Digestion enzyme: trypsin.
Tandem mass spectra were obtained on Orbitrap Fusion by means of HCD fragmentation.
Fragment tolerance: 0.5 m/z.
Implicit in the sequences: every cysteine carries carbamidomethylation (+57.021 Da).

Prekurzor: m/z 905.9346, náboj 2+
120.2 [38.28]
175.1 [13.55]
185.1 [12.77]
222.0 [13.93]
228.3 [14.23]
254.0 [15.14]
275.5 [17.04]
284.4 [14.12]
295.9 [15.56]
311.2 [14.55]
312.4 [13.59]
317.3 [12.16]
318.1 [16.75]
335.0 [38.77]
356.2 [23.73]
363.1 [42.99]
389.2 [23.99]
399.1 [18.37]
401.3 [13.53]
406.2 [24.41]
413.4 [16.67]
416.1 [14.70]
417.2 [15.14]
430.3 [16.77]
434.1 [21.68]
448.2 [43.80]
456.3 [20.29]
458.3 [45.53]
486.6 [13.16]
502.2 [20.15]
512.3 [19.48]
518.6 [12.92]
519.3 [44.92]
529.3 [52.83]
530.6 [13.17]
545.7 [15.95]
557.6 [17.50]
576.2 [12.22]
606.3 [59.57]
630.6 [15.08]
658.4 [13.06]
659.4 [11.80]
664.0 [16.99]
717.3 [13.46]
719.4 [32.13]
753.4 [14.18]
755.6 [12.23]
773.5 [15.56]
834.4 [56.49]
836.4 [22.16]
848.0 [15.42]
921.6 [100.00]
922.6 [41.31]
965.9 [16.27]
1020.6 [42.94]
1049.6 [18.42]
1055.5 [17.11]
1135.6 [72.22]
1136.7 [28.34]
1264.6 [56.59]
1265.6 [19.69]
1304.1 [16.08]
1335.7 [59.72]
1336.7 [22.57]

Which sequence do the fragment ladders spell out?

Precursor m/z 905.9346 at 2+ works out to 1809.855 Da neutral mass.

Starting from water plus a proton (19.018), the y series reads from the C-terminus:
y1 175.1: +156.1 = R
y2 335.0: +159.9 = C(+57.02)
y3 406.2: +71.2 = A
y4 519.3: +113.1 = L/I
y5 606.3: +87.0 = S
y6 719.4: +113.1 = L/I
y7 834.4: +115.0 = D
y8 921.6: +87.2 = S
y9 1020.6: +99.0 = V
y10 1135.6: +115.0 = D
y11 1264.6: +129.0 = E
y12 1335.7: +71.1 = A
Final y -> MH+: 475.2 = a gap, not read here

The steps fix [475.2 Da]AEDVSDLSLACR, where a mass stands for residues that they leave open. Mass does not tell L from I, so L stands for either.

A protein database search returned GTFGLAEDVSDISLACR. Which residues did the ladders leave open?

GTFGL weighs 475.243, for the gap of 475.2.
The peptide's calculated mass is 1809.857 Da.

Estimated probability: 0.99
Fragment assignments:
F immonium 120.2
y1 175.1
y2-NH3 318.1
y2 335.0
b4 363.1
y3-NH3 389.2
y3 406.2
b5-H2O 458.3
y4 519.3
b6-H2O 529.3
y5 606.3
b7-H2O 658.4
y6 719.4
y14 2+ 753.4
b8-H2O 773.5
y7 834.4
y8 921.6
y8 isotope 922.6
y9 1020.6
y10 1135.6
y10 isotope 1136.7
y11 1264.6
y11 isotope 1265.6
y12 1335.7
y12 isotope 1336.7